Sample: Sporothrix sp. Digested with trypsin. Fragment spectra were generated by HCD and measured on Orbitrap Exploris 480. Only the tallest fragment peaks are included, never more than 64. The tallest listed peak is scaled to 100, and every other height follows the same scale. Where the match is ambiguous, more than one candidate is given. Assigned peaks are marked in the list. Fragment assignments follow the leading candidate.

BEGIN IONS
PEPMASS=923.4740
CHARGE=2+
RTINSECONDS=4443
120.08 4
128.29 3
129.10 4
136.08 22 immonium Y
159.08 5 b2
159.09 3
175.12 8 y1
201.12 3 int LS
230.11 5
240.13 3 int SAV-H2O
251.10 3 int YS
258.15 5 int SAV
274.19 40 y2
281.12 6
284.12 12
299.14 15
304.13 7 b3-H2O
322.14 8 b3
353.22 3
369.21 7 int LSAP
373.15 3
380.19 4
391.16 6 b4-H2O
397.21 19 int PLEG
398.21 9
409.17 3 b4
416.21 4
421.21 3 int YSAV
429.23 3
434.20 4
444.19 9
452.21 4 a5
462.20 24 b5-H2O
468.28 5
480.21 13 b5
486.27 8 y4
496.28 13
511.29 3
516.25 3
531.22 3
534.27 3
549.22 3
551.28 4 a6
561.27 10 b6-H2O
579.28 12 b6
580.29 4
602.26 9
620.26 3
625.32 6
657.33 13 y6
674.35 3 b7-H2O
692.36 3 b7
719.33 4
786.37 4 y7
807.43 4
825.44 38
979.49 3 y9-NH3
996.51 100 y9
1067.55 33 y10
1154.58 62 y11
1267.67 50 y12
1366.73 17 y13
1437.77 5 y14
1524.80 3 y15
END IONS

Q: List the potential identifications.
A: SAYSAVLSAPLEGNPDVR
Confidence: 99%
Not ruled out: n/a